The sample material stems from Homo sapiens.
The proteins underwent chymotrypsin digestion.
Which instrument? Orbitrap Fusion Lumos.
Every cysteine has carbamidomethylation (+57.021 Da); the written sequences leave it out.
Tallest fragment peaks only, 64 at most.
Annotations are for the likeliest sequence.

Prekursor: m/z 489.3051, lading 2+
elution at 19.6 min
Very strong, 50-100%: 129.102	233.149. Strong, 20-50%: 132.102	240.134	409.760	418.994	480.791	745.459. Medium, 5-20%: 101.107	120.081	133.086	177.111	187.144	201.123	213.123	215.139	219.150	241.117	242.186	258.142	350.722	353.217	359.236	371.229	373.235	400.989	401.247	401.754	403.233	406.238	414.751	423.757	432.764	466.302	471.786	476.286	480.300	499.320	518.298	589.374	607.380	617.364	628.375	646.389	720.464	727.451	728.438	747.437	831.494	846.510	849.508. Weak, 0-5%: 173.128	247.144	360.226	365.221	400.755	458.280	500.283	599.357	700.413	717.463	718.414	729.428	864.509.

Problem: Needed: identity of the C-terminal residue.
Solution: Residue: leucine or isoleucine (L/I).

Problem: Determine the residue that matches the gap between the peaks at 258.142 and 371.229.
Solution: A residue mass of 113.084, that of leucine or isoleucine (L/I), matches the observed gap of 113.087.

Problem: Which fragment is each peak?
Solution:
- 101.107: a1
- 120.081: immonium F
- 132.102: y1
- 173.128: internal VT-CO
- 201.123: internal VT
- 215.139: y2-H2O
- 219.150: internal FV-CO
- 233.149: y2
- 240.134: b2-H2O
- 241.117: b2-NH3
- 242.186: internal LK
- 247.144: internal FV
- 258.142: b2
- 353.217: b3-H2O
- 371.229: b3
- 373.235: b6²⁺
- 414.751: b7-H2O²⁺
- 423.757: b7²⁺
- 476.286: internal KFVT
- 480.300: precursor-H2O²⁺
- 480.791: precursor-NH3²⁺
- 499.320: b4
- 518.298: internal ELKF
- 589.374: y5-H2O
- 607.380: y5
- 628.375: b5-H2O
- 646.389: b5
- 717.463: a6
- 720.464: y6
- 727.451: b6-H2O
- 728.438: b6-NH3
- 745.459: b6
- 831.494: y7-H2O
- 846.510: b7
- 849.508: y7

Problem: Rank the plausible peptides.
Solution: KELKFVTL
Estimated probability: 0.99